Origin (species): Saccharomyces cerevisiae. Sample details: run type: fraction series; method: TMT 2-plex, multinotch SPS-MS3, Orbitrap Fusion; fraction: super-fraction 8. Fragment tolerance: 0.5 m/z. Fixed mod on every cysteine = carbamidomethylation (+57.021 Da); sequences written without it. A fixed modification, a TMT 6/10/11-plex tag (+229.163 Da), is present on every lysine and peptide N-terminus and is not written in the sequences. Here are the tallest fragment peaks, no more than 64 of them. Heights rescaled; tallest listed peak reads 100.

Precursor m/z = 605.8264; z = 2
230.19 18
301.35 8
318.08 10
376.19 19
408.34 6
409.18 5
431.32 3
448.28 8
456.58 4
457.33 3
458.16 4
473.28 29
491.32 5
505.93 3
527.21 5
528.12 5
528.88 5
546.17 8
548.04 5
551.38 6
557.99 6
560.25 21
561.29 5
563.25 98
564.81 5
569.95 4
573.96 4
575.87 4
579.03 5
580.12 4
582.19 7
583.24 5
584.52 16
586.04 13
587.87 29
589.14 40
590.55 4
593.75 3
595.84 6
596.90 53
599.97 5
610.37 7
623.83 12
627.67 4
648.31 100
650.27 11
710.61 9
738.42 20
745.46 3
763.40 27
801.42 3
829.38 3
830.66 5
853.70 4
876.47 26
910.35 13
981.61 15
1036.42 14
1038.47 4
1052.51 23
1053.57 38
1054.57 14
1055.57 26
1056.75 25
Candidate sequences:
  AFDSLLCR: 0.99
Modifications: only the fixed ones
Monoisotopic mass: 1209.6379 Da
Error: +0.3 ppm
Explained intensity: 40%
Source protein: Hydroxyacyl-thioester dehydratase type 2, mitochondrial (HTD2, P38790)
Precursor neutral mass: 1209.638 Da
Peak annotations:
648.31 y5
563.25 b3
596.90 p-18^2+
763.40 b5 or y6
876.47 b6
1036.42 b7
910.35 y7
650.27 b4
318.08 y2-17
448.28 b2 or y3